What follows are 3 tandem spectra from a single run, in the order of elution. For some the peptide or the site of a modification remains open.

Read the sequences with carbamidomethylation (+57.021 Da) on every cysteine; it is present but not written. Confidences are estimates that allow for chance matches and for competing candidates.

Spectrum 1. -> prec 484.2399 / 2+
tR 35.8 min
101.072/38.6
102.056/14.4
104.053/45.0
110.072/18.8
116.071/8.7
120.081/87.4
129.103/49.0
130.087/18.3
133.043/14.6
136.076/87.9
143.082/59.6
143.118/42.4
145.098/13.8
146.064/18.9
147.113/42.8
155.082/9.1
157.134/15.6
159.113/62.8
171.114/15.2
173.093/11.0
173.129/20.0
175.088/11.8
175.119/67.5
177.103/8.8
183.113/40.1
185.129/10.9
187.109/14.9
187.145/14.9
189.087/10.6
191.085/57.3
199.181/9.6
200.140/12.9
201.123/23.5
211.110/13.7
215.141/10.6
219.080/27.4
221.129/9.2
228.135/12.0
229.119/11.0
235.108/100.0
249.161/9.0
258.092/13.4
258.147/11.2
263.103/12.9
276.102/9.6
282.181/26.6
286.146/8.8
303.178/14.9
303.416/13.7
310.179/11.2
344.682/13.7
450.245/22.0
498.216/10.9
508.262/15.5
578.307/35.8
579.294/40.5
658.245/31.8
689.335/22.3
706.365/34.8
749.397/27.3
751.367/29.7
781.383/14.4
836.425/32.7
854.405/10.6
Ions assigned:
mz,ion
175.119,y1 +R
579.294,y5
749.397,y7 +GI
836.425,y8 +S
219.080,b2 +MS
276.102,b3 +G
258.092,b3-H2O
191.085,a2
258.147,internal-SGI
104.053,imm. M
Rank 1: MSGIATMTR
Reliability: 0.90
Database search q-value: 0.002
Residues whose order the peaks leave open: A5-T8

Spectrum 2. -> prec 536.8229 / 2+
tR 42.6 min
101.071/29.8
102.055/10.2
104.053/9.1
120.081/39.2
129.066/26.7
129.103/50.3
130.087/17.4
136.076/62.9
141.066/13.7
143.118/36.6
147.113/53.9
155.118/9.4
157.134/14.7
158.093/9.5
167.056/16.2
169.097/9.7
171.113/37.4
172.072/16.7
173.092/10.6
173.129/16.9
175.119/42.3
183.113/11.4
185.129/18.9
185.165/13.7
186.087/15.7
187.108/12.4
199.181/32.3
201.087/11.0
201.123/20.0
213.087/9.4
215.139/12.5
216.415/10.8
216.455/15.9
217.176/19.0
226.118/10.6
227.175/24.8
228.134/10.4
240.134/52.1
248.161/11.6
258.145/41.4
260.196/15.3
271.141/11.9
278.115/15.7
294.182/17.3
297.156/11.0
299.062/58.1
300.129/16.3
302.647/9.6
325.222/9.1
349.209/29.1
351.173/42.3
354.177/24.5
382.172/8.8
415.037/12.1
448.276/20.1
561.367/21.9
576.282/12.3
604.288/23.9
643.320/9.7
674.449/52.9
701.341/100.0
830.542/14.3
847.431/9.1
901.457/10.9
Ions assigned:
mz,ion
147.113,y1 +K
248.161,y2 +T
349.209,y3 +T
448.276,y4 +V
561.367,y5 +L
674.449,y6 +I
830.542,y8 +GV
129.066,b2 +GA
300.129,b4 +NG
129.103,y1-H2O
130.087,y1-NH3
382.172,b5-NH3
101.071,a2
271.141,internal-NGV
Rank 1: GANGVILVTTK
Reliability: 0.95
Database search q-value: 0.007
Residues whose order the peaks leave open: G1-A2

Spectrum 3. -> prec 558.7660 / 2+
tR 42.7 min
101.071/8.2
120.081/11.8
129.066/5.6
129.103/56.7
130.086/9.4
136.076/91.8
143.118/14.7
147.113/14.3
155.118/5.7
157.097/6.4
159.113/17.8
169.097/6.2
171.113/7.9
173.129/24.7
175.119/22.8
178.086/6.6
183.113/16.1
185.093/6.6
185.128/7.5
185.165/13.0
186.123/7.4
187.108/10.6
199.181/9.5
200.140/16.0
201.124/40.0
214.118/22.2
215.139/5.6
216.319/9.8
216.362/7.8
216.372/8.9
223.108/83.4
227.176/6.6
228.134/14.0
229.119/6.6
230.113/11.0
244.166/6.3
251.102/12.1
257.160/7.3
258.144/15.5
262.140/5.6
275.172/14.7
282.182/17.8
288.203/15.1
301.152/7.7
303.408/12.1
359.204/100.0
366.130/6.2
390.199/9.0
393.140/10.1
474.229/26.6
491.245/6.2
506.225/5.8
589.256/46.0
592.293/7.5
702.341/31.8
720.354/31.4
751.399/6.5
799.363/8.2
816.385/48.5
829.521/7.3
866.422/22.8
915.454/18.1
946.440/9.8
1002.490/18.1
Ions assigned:
mz,ion
175.119,y1 +R
702.341,y6
816.385,y7 +N
915.454,y8 +V
1002.490,y9 +S
301.152,b3 +NSV
799.363,y7-NH3
120.081,imm. F
Rank 1: NSVNDAFHGR
Reliability: 0.75

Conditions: Proteolysis was carried out with trypsin. Spectra were acquired by HCD fragmentation.